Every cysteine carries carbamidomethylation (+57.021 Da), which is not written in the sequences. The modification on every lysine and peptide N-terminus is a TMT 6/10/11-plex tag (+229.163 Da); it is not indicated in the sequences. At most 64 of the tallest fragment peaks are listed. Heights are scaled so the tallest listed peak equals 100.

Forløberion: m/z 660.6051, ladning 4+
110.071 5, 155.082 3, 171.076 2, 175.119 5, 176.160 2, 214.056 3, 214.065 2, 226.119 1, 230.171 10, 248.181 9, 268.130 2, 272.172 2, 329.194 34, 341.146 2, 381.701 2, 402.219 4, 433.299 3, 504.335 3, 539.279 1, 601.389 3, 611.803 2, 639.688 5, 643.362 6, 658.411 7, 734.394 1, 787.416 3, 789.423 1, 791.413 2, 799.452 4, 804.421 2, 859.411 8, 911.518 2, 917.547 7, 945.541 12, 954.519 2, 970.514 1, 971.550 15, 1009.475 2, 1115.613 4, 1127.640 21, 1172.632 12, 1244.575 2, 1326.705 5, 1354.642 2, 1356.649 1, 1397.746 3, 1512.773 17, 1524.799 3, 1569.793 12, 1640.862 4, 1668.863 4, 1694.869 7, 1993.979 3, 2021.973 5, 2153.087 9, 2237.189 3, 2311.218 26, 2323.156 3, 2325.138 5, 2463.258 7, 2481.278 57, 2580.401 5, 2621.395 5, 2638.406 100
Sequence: GDKGEP[Oxidation]GGPGADGVP[Oxidation]GKDGPR
P(correct): 75%
Other possibilities: other (prob. 25%)
Neutral mass: 2638.391 Da
Ion assignments: 175.119: y1; 226.119: PGA internal; 230.171: intact tag; 272.172: y2; 329.194: y3; 341.146: PGAD internal; 402.219: b2; 643.362: P[Oxidation]GKD internal; 734.394: y13^2+; 791.413: y15^2+; 917.547: a5; 945.541: b5; 954.519: y7-17; 971.550: y7; 1115.613: b7; 1127.640: y9; 1172.632: b8; 1326.705: b10; 1397.746: b11; 1512.773: b12; 1524.799: y14; 1569.793: b13; 1640.862: a14; 1668.863: b14; 1694.869: y16; 2311.218: b18

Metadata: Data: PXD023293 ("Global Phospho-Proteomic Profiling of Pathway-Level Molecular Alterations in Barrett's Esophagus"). Organism of origin: Homo sapiens. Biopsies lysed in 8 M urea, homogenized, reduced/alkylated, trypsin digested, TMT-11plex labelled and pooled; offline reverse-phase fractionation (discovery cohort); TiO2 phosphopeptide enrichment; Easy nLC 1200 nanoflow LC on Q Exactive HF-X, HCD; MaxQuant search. Conditions of this sample: material: esophageal biopsy; multiplexed: Barrett's esophagus, paired adjacent normal and non-Barrett's control biopsies. Proteins were cut into peptides with trypsin. The mass spectrometer was Q Exactive HF-X. Peaks come from MaxQuant's processed lists, in which most multiply charged fragments are given as 1+.